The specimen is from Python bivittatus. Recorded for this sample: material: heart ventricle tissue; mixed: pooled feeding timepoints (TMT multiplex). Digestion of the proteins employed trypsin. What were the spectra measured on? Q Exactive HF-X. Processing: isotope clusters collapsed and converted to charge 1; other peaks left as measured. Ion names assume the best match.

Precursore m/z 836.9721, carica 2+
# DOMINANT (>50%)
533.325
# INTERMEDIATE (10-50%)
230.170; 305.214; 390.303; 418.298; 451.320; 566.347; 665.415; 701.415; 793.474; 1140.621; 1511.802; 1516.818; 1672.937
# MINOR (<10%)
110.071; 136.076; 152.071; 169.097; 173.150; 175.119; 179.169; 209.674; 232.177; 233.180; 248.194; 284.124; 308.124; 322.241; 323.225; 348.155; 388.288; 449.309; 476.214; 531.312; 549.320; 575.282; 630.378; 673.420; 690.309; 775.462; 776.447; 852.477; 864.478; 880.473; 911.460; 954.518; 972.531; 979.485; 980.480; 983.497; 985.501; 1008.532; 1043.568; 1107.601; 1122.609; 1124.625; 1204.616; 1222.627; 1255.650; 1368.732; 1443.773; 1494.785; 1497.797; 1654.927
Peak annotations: no ion series assigned
Peptide call: not identified